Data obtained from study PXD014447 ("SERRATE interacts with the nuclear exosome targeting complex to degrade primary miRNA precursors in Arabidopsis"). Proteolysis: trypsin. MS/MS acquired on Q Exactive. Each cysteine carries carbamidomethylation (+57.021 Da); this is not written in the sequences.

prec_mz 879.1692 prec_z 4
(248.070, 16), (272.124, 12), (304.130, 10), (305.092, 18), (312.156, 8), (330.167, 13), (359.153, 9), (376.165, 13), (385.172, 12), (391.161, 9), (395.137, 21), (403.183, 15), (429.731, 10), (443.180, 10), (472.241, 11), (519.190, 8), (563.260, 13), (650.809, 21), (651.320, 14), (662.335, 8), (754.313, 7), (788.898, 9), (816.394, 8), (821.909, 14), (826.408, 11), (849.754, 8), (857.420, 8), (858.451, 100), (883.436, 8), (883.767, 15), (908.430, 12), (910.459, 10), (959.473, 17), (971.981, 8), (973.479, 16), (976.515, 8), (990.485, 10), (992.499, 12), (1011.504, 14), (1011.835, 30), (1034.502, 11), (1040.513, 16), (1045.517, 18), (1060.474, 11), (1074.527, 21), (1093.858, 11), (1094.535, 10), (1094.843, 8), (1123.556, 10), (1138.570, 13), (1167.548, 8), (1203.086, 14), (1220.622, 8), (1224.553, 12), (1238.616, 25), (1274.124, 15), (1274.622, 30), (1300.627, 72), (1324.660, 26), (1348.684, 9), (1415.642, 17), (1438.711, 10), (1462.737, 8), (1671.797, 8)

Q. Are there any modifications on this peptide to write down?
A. Nope.

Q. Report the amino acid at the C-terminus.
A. Residue: arginine (R).

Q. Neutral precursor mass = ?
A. In daltons, 3512.648, from (m/z − 1.00728) × 4.

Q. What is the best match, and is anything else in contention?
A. SFCSGVDLTAAESVFKGDVKDPETDPVVQMER
Assignment confidence: 99%

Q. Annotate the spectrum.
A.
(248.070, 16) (internal-CS), (272.124, 12) (internal-GVD), (304.130, 10) (none), (305.092, 18) (internal-CSG), (312.156, 8) (internal-DPV), (330.167, 13) (internal-DLT), (359.153, 9) (none), (376.165, 13) (none), (385.172, 12) (none), (391.161, 9) (none), (395.137, 21) (b3), (403.183, 15) (none), (429.731, 10) (y7(2+)), (443.180, 10) (internal-DPET), (472.241, 11) (none), (519.190, 8) (none), (563.260, 13) (y4), (650.809, 21) (y11(2+)), (651.320, 14) (none), (662.335, 8) (y5), (754.313, 7) (none), (788.898, 9) (none), (816.394, 8) (none), (821.909, 14) (y14(2+)), (826.408, 11) (none), (849.754, 8) (y23(3+)), (857.420, 8) (none), (858.451, 100) (y7), (883.436, 8) (y24(3+)), (883.767, 15) (y24(3+) iso1), (908.430, 12) (none), (910.459, 10) (none), (959.473, 17) (y26(3+)), (971.981, 8) (y17(2+)), (973.479, 16) (y8), (976.515, 8) (none), (990.485, 10) (none), (992.499, 12) (y27(3+)), (1011.504, 14) (y28(3+)), (1011.835, 30) (y28(3+) iso1), (1034.502, 11) (none), (1040.513, 16) (y29(3+)), (1045.517, 18) (y18(2+)), (1060.474, 11) (none), (1074.527, 21) (y9), (1093.858, 11) (y30(3+)), (1094.535, 10) (none), (1094.843, 8) (none), (1123.556, 10) (none), (1138.570, 13) (y20(2+)), (1167.548, 8) (none), (1203.086, 14) (y21(2+)), (1220.622, 8) (none), (1224.553, 12) (none), (1238.616, 25) (y22(2+)), (1274.124, 15) (y23(2+)), (1274.622, 30) (y23(2+) iso1), (1300.627, 72) (y11), (1324.660, 26) (y24(2+)), (1348.684, 9) (none), (1415.642, 17) (y12), (1438.711, 10) (y26(2+)), (1462.737, 8) (none), (1671.797, 8) (none)

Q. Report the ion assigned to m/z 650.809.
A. The peak at m/z 650.809 is assigned to y11(2+), which represents the last 11 residues (PETDPVVQMER), charge 2+.